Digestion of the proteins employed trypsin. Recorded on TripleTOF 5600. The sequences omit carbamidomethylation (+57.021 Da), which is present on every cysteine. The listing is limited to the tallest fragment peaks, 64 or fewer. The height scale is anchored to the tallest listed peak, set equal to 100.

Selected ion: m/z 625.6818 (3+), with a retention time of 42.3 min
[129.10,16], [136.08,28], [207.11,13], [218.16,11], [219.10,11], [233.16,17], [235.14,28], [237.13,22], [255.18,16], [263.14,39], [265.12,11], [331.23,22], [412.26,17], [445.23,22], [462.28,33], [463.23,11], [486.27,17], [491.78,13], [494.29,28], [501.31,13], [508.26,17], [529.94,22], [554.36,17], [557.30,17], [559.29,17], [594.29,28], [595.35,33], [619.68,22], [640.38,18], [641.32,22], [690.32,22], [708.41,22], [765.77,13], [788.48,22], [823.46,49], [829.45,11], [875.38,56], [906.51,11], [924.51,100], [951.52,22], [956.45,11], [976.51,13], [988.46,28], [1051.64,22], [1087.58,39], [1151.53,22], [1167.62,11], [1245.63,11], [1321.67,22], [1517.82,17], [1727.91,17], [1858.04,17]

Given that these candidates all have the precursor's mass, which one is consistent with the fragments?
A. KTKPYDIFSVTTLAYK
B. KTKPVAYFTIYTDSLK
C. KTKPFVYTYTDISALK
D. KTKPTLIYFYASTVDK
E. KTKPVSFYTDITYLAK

Chosen: E (KTKPVSFYTDITYLAK). Per candidate, the matched b and y ions number 4 for A, 6 for B, 2 for C, 2 for D and 12 for E.

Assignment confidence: very high, 99%
Peak annotations: 129.10: y1-H2O; 136.08: immonium Y; 494.29: y4; 554.36: b5; 594.29: int(PVSFY); 595.35: y5; 619.68: precursor-H2O+++; 788.48: b7; 823.46: y7; 829.45: b14++; 906.51: y8-H2O; 924.51: y8; 951.52: b8; 1087.58: y9; 1167.62: b10; 1321.67: y11; 1517.82: y13